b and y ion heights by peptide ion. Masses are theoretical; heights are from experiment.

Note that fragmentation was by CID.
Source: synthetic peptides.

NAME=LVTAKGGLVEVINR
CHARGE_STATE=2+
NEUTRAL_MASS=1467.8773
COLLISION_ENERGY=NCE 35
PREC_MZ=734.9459
m/z	Abundance	Annotation
213.160	1.0	b2
289.162	2.0	y2
314.207	4.0	b3
385.245	4.0	b4
402.246	5.0	y3
484.792	3.0	b10^2
501.314	21.0	y4
513.340	3.0	b5
534.327	1.0	b11^2
542.827	16.0	y10^2
570.361	6.0	b6
578.346	7.0	y11^2
627.382	5.0	b7
628.870	42.0	y12^2
630.357	14.0	y5
678.404	5.0	y13^2
729.425	8.0	y6
740.466	1.0	b8
839.535	5.0	b9
842.509	6.0	y7
899.531	17.0	y8
956.552	100.0	y9
968.578	6.0	b10
1067.646	3.0	b11
1084.647	15.0	y10
1155.684	4.0	y11
1180.730	2.0	b12
1256.732	5.0	y12
1294.773	1.0	b13

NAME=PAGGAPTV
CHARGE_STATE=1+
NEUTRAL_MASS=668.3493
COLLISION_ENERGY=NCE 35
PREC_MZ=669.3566
m/z	Abundance	Annotation
219.134	2.0	y2
226.119	4.0	b3
283.140	9.0	b4
316.187	47.0	y3
354.177	100.0	b5
387.224	6.0	y4
451.230	8.0	b6
501.267	9.0	y6
552.278	18.0	b7
572.304	4.0	y7

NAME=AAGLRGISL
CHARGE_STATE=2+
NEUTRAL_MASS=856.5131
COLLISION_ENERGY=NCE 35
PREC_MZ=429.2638
m/z	Abundance	Annotation
132.102	11.0	y1
143.081	10.0	b2
200.103	3.0	b3
219.134	62.0	y2
313.187	6.0	b4
320.200	3.0	b7^2
329.716	2.0	y6^2
332.218	2.0	y3
358.227	35.0	y7^2
363.716	15.0	b8^2
389.239	6.0	y4
393.745	11.0	y8^2
469.288	12.0	b5
526.310	1.0	b6
545.341	14.0	y5
639.394	100.0	b7
658.425	4.0	y6
715.446	56.0	y7
726.426	33.0	b8
786.483	1.0	y8

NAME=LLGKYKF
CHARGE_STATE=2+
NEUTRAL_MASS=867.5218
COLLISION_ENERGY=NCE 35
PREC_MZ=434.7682
m/z	Abundance	Annotation
166.086	9.0	y1
227.175	20.0	b2
294.181	9.0	y2
321.684	7.0	y5^2
352.229	4.0	b6^2
378.226	19.0	y6^2
412.292	4.0	b4
457.245	5.0	y3
575.355	4.0	b5
585.340	2.0	y4
642.361	100.0	y5
703.450	11.0	b6
755.445	11.0	y6

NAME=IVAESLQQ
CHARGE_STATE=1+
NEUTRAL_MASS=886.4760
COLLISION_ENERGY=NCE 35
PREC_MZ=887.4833
m/z	Abundance	Annotation
275.135	8.0	y2
284.197	1.0	b3
388.219	6.0	y3
413.239	7.0	b4
475.251	11.0	y4
500.271	19.0	b5
604.294	10.0	y5
613.356	51.0	b6
675.331	36.0	y6
741.414	100.0	b7
774.399	1.0	y7

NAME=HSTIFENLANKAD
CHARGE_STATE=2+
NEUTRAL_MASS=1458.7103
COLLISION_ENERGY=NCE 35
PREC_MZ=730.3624
m/z	Abundance	Annotation
225.098	7.0	b2
316.174	2.0	y6^2
326.146	3.0	b3
333.177	9.0	y3
358.174	1.0	b6^2
373.196	4.0	y7^2
415.196	2.0	b7^2
439.230	6.0	b4
447.220	9.0	y4
471.738	8.0	b8^2
507.256	5.0	b9^2
511.251	2.0	y9^2
518.257	9.0	y5
564.278	8.0	b10^2
567.793	3.0	y10^2
586.298	12.0	b5
618.317	6.0	y11^2
628.325	58.0	b11^2
631.341	10.0	y6
661.833	4.0	y12^2
663.844	100.0	b12^2
715.341	19.0	b6
745.384	8.0	y7
829.384	13.0	b7
874.427	14.0	y8
942.468	24.0	b8
1013.505	35.0	b9
1021.495	28.0	y9
1127.548	37.0	b10
1134.579	8.0	y10
1235.627	21.0	y11
1255.643	7.0	b11
1322.659	10.0	y12

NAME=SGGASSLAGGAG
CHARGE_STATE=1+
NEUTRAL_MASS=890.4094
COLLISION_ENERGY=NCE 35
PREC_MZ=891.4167
m/z	Abundance	Annotation
445.241	5.3	y6
532.273	6.6	y7
560.267	9.2	b7
619.305	5.3	y8
631.305	21.1	b8
688.326	10.5	b9
690.342	1.3	y9
745.348	19.7	b10
747.363	5.3	y10
816.385	100.0	b11

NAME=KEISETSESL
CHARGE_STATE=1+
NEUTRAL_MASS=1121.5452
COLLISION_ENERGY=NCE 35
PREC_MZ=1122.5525
m/z	Abundance	Annotation
371.229	4.0	b3
458.261	5.0	b4
536.256	2.0	y5
587.304	22.0	b5
665.299	1.0	y6
688.351	24.0	b6
752.331	6.0	y7
775.383	21.0	b7
865.415	6.0	y8
904.426	100.0	b8
991.458	79.0	b9
994.458	3.0	y9

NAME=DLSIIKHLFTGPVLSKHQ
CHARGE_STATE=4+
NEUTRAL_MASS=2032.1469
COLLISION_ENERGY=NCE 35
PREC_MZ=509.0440
m/z	Abundance	Annotation
229.118	4.0	b2
250.135	1.0	y4^2
284.135	3.0	y2
306.677	3.0	y5^2
316.150	2.0	b3
404.240	4.0	b7^2
409.568	2.0	y11^3
412.230	2.0	y3
433.248	3.0	y8^2
455.254	3.0	y12^3
460.782	3.0	b8^2
474.610	1.0	b13^3
483.772	7.0	y9^2
497.953	5.0	y13^3
499.262	17.0	y4
534.316	1.0	b9^2
535.647	9.0	y14^3
557.306	11.0	y10^2
573.342	10.0	y15^3
584.840	1.0	b10^2
602.353	100.0	y16^3
612.346	9.0	y5
613.351	17.0	b11^2
613.848	5.0	y11^2
629.700	9.0	b17^3
640.047	1.0	y17^3
682.378	5.0	y12^2
711.415	14.0	y6
746.425	2.0	y13^2
767.953	1.0	b14^2
802.967	2.0	y14^2
808.468	1.0	y7
875.517	2.0	b16^2

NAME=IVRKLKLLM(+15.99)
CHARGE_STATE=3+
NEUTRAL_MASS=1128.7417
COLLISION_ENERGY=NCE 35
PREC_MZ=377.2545
m/z	Abundance	Annotation
166.053	10.5	y1
185.134	5.3	b3^2
213.160	2.6	b2
249.182	2.6	b4^2
305.724	5.3	b5^2
369.261	7.9	b3
426.313	13.2	b7^2
459.302	26.3	y7^2
482.855	100.0	b8^2
497.356	7.9	b4
508.836	73.7	y8^2
520.316	5.3	y4
633.400	2.6	y5

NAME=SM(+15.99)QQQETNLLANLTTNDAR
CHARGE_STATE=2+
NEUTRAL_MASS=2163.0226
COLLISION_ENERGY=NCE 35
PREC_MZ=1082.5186
m/z	Abundance	Annotation
361.183	5.0	y3
363.133	2.0	b3
475.226	9.0	y4
491.192	4.0	b4
576.274	24.0	y5
601.330	1.0	y11^2
619.250	5.0	b5
677.321	56.0	y6
748.293	8.0	b6
773.397	2.0	y14^2
790.405	37.0	y7
849.341	5.0	b7
901.456	3.0	y16^2
904.448	73.0	y8
963.384	6.0	b8
965.485	11.0	y17^2
975.485	100.0	y9
1039.003	2.0	y18^2
1088.569	25.0	y10
1189.552	27.0	b10
1201.654	20.0	y11
1260.589	21.0	b11
1315.696	21.0	y12
1374.632	13.0	b12
1416.744	23.0	y13
1487.716	28.0	b13
1545.787	12.0	y14
1588.764	10.0	b14
1673.845	9.0	y15
1689.811	3.0	b15
1801.904	3.0	y16
1803.854	4.0	b16
1918.881	5.0	b17
1989.918	2.0	b18

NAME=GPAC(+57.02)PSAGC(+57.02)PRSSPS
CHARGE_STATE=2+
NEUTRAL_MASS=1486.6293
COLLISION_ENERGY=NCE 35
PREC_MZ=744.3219
m/z	Abundance	Annotation
226.119	2.0	b3
386.149	16.0	b4
483.202	1.0	b5
551.751	11.0	y11^2
570.234	2.0	b6
599.758	1.0	b12^2
630.321	20.0	y6
631.766	26.0	y12^2
641.271	5.0	b7
643.274	11.0	b13^2
667.285	1.0	y13^2
691.801	4.0	b14^2
698.293	3.0	b8
715.811	5.0	y14^2
790.351	4.0	y7
847.373	22.0	y8
858.323	8.0	b9
918.410	8.0	y9
1005.442	6.0	y10
1102.495	100.0	y11
1111.477	1.0	b11
1198.509	1.0	b12
1262.525	3.0	y12
1285.541	6.0	b13
1333.562	2.0	y13

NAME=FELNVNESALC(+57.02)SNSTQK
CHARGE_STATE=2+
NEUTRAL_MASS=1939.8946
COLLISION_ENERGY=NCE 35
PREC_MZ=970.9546
m/z	Abundance	Annotation
277.118	2.0	b2
376.219	5.0	y3
390.202	4.0	b3
463.251	14.0	y4
504.245	7.0	b4
577.294	10.0	y5
603.314	23.0	b5
612.780	1.0	y11^2
664.326	31.0	y6
669.801	2.0	y12^2
717.357	10.0	b6
719.336	4.0	y13^2
776.357	9.0	y14^2
824.357	92.0	y7
832.899	48.0	y15^2
846.399	25.0	b7
933.431	9.0	b8
937.441	60.0	y8
1004.468	27.0	b9
1008.478	30.0	y9
1095.510	63.0	y10
1117.552	24.0	b10
1224.552	28.0	y11
1277.583	13.0	b11
1338.595	100.0	y12
1364.615	6.0	b12
1437.664	15.0	y13
1478.658	11.0	b13
1551.707	12.0	y14
1565.690	6.0	b14
1664.791	2.0	y15
1666.738	2.0	b15
1794.796	4.0	b16